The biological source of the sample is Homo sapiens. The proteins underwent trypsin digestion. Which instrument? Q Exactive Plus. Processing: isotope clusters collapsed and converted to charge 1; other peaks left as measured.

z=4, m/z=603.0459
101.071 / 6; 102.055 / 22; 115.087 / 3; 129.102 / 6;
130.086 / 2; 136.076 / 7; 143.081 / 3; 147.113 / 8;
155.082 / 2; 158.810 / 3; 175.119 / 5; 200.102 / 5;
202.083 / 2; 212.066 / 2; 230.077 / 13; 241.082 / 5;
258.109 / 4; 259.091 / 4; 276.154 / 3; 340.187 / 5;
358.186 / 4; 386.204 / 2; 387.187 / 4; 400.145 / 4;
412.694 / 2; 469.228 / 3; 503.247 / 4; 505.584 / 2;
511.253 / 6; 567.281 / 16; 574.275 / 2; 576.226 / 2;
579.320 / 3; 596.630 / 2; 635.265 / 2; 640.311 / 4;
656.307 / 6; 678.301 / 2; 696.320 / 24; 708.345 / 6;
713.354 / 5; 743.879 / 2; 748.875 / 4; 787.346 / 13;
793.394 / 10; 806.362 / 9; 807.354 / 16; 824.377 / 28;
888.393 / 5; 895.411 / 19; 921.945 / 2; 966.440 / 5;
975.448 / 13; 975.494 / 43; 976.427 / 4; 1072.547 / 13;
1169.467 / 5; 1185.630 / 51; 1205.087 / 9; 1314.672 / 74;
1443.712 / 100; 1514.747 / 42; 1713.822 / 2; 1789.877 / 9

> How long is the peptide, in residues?
The peptide has 20 residues.

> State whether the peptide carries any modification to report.
No, nothing to report.

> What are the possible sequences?
KHRDHAMVPLEEAAQEYQEK
Probability: 99%

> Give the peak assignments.
147.11 → y1
276.15 → y2
567.28 → y4
696.32 → y5
824.38 → y6
412.69 → y6²⁺
895.41 → y7
966.44 → y8
975.49 → b8
1072.55 → b9
358.19 → b9³⁺
1185.63 → b10
1314.67 → b11
1443.71 → b12
1514.75 → b13
505.58 → b13³⁺
793.39 → b14²⁺
1713.82 → b15
921.95 → b16²⁺
129.10 → y1-H2O
130.09 → y1-NH3
386.20 → y3-H2O
387.19 → y3-NH3
678.30 → y5-H2O
806.36 → y6-H2O
807.35 → y6-NH3
713.35 → b12-H2O²⁺
748.88 → b13-H2O²⁺
1205.09 → precursor²⁺
115.09 → int(AA-CO)
143.08 → int(AA)
200.10 → int(AQ)
241.08 → int(EE-H2O)
258.11 → int(QE)
259.09 → int(EE)
340.19 → int(PLE)
469.23 → int(PLEE)
101.07 → immonium Q
102.06 → immonium E
136.08 → immonium Y

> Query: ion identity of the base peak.
Ion: b12. m/z: 1443.712. Corresponds to the first 12 residues (KHRDHAMVPLEE), charge 1+.

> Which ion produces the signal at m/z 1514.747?
m/z 1514.747 corresponds to b13, i.e. the first 13 residues (KHRDHAMVPLEEA), charge 1+.

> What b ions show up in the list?
b8, b9, b10, b11, b12, b13, b14, b15 and b16.

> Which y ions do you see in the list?
y1, y2, y4, y5, y6, y7 and y8.